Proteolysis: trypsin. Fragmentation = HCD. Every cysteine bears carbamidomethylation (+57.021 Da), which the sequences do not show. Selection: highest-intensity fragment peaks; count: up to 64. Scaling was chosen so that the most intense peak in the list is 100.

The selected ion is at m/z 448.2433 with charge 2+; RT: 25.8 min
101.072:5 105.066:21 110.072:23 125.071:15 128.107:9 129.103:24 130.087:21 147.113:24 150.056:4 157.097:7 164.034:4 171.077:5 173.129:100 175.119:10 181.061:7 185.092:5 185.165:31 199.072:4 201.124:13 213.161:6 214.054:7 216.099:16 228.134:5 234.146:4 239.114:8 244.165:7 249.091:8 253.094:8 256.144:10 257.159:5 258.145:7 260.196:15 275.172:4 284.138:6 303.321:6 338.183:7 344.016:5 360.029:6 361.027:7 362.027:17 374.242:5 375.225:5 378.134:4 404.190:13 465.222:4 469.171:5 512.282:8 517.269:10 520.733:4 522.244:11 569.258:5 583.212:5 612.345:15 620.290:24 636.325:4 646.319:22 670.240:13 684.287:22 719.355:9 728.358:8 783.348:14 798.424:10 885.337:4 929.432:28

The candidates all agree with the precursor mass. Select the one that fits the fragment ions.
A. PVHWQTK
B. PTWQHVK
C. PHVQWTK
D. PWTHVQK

Final answer: D, PWTHVQK. Matched b and y fragment ions: 2 for A, 2 for B, 2 for C and 7 for D.

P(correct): 0.98
Peak identities: 101.072 is Imm-Q, 110.072 is Imm-H, 129.103 is y1-H2O, 130.087 is y1-NH3, 147.113 is y1, 256.144 is a2, 257.159 is y2-H2O, 258.145 is y2-NH3, 275.172 is y2, 284.138 is b2, 374.242 is y3, 522.244 is b4, 612.345 is y5, 798.424 is y6